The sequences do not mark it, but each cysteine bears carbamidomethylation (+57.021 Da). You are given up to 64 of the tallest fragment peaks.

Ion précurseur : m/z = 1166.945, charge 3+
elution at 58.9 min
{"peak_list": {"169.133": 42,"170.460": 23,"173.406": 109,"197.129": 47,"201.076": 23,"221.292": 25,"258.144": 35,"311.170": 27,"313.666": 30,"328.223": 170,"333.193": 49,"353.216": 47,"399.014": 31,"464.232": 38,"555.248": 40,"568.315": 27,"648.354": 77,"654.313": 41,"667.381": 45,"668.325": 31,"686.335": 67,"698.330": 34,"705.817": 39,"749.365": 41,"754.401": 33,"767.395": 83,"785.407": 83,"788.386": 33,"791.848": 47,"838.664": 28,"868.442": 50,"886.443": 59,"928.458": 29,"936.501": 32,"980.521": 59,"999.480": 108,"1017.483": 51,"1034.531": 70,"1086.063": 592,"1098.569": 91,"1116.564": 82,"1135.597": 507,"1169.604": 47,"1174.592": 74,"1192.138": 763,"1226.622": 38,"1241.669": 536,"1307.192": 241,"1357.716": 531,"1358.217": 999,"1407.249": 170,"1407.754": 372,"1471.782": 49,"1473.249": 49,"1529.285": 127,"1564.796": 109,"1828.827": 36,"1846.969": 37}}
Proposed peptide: GLSIADEVTMVIVPDLVTAATRPDGTIDLAMWK, probability 0.90
Mods: none
Monoisotopic mass: 3497.8150 Da
Intensity explained: 82%
Bond coverage: 15 of 32
Organism: Ferrimicrobium acidiphilum
Peptide ends: one end was not made by the enzyme
Residues whose order the peaks leave open: G1-S3, P14-D24, G25-D28, L29-A30, W32-K33
Fragment ions: 333.19 is y2, 464.23 is y3, 648.35 is y5, 1034.53 is y9, 1086.06 is y20++, 1135.60 is y21++, 1192.14 is y22++, 1241.67 is y23++, 1307.19 is y24++, 1357.72 is y25++, 1407.25 is y26++, 1471.78 is y27++, 1529.29 is y28++, 1564.80 is y29++, 258.14 is b3, 686.34 is b7, 785.41 is b8, 886.44 is b9, 1017.48 is b10, 1116.56 is b11, 353.22 is b4-H2O, 668.33 is b7-H2O, 767.40 is b8-H2O, 868.44 is b9-H2O, 999.48 is b10-H2O, 1407.75 is b14-H2O, 169.13 is int. VP-CO, 197.13 is int. VP, 1358.22 is y25++ 13C

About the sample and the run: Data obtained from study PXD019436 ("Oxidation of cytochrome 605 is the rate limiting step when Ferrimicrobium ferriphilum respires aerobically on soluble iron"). The sample under study is from Ferrimicrobium acidiphilum DSM 19497. Sample details: strain: DSM 19497; material: cells. The digesting enzyme was trypsin. Fragment spectra were generated by HCD and measured on Orbitrap Fusion.